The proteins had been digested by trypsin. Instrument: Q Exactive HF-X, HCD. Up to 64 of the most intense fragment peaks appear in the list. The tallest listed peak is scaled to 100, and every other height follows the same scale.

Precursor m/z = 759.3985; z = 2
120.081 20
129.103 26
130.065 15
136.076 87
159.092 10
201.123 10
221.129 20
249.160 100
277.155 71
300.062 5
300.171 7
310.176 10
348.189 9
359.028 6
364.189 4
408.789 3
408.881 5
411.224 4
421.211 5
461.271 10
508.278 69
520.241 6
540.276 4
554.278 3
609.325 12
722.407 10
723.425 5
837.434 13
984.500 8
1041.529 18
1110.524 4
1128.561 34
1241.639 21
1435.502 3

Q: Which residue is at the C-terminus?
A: That is lysine (K).

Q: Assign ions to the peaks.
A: y2 +YK 310.176; y3 +T 411.224; y4 +P 508.278; y5 +T 609.325; y6 +L 722.407; y7 +D 837.434; y8 +F 984.500; y9 +G 1041.529; y10 +S 1128.561; y11 +L 1241.639; b2 +LY 277.155; y1-H2O 129.103; a2 249.160; LS internal 201.123; YLS internal 364.189; YLSG internal 421.211; immonium F 120.081; immonium Y 136.076

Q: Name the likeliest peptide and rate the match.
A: LYLSGFDLTPTYK
Conf.: confident, 99%
Other contenders: none in contention

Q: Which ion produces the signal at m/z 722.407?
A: Assignment for m/z 722.407: y6, i.e. the last 6 residues (LTPTYK), charge 1+.

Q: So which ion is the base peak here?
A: At m/z 249.160: a2, corresponding to the first 2 residues (LY), charge 1+, minus CO.

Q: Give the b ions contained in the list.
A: b2.

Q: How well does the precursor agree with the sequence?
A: That is an error of +0.7 ppm, since the calculated m/z is 759.3979.